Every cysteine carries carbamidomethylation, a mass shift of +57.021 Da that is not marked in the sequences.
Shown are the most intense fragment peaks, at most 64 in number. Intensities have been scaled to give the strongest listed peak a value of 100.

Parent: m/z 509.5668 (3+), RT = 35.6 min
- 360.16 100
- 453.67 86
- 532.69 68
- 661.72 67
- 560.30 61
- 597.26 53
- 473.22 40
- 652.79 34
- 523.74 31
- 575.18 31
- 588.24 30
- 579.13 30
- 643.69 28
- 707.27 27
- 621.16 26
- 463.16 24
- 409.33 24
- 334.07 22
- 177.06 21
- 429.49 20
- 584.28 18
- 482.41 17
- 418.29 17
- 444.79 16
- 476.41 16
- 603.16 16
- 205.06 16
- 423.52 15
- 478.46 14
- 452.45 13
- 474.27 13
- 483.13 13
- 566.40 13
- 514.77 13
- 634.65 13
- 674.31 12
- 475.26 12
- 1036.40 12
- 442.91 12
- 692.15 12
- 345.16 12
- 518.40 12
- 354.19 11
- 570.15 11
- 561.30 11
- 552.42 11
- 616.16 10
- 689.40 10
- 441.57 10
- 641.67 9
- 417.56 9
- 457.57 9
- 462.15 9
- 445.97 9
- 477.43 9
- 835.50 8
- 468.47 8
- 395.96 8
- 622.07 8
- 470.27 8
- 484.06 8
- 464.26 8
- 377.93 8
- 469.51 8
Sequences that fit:
#1 GFEEGTAQM[Oxidation]SLGQR | almost certain, 99%
Modifications: oxidation on M9 | Formula: C62H99N19O24S | Calculated monoisotopic mass: 1525.6831 Da | Matched intensity: 63% | Precursor neutral mass: 1525.679 Da
Peak annotations:
ion	m/z
y3	360.16
y8 2+	453.67
y10 2+	532.69
y12 2+	661.72
y5	560.30
y11 2+	597.26
y4	473.22
y12-H2O 2+	652.79
y10-H2O 2+	523.74
b11-H2O 2+	575.18
y6	707.27
b6	621.16
b4	463.16
b3	334.07
a2	177.06
b11 2+	584.28
y7 2+	418.29
b6-H2O	603.16
b2	205.06
y4 M+1	474.27
b10-H2O	1036.40
b7	692.15
y6 2+	354.19
y5 M+1	561.30
y7	835.50
b6 M+1	622.07
b4 M+1	464.26

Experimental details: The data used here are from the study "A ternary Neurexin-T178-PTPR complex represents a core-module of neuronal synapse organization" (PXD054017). The study covers Mus musculus and Rattus norvegicus. Sample details: material: brain membrane fraction; treatment: affinity purification with anti-GBRG2; method: Orbitrap Elite, CID top10. Enzyme used for proteolysis: trypsin. Fragmentation was done with CID. Expect fragment mass errors of up to 0.5 m/z.